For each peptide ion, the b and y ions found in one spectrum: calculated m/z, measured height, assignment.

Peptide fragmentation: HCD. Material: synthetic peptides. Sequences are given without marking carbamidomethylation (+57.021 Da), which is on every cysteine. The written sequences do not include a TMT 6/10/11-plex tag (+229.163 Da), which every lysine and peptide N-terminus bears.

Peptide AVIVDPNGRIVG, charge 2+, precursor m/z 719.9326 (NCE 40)
175.108 1 = y2
301.207 32 = b1
400.276 36 = b2
444.293 1 = y4
501.314 4 = y5
513.360 25 = b3
576.340 4 = b9++
612.428 10 = b4
712.410 100 = y7
727.455 47 = b5
827.437 1 = y8
926.505 2 = y9
1039.589 2 = y10

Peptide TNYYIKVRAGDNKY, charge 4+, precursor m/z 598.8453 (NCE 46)
182.081 13 = y1
331.218 42 = b1
445.261 100 = b2
499.638 4 = b8+++
526.788 3 = y7++
539.339 20 = y2
542.324 2 = b10+++
576.322 4 = y8++
580.666 17 = b11+++
608.324 78 = b3
621.368 31 = b6++
653.382 44 = y3
670.903 8 = b7++
688.054 4 = y13+++
754.951 3 = y9++
768.409 6 = y4
771.387 38 = b4
811.493 7 = y10++
825.430 11 = y5
870.496 5 = b11++
884.472 15 = b5
893.025 3 = y11++
896.468 15 = y6
927.517 4 = b12++

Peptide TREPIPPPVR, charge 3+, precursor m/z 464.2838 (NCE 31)
175.119 80 = y1
234.650 7 = y4++
244.163 20 = b2++
283.176 38 = y5++
308.684 58 = b3++
331.218 2 = b1
357.211 10 = b4++
371.240 10 = y3
413.753 82 = b5++
462.279 28 = b6++
468.293 31 = y4
510.806 32 = b7++
530.817 4 = y9++
559.332 20 = b8++
565.346 100 = y5
608.866 42 = b9++
775.482 44 = y7
826.498 14 = b5
904.525 3 = y8

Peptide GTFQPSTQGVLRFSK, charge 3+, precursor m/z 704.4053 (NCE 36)
287.192 14 = b1
376.276 24 = y1
383.742 4 = y4++
388.239 21 = b2
440.284 4 = y5++
463.308 25 = y2
489.819 2 = y6++
518.329 7 = y7++
535.308 33 = b3
582.359 5 = y8++
610.376 44 = y3
632.882 5 = y9++
663.366 100 = b4
676.398 6 = y10++
724.925 74 = y11++
751.420 13 = b12++
760.419 3 = b5
766.477 3 = y4
788.954 18 = y12++
824.954 2 = b13++
847.451 12 = b6
868.470 6 = b14++
879.561 4 = y5
913.012 15 = y14++
948.499 10 = b7
1035.651 7 = y7
1076.557 5 = b8
1133.579 12 = b9
1163.710 3 = y8
1232.647 7 = b10
1345.731 2 = b11
1351.790 4 = y10
1448.842 29 = y11
1576.901 2 = y12
1723.969 1 = y13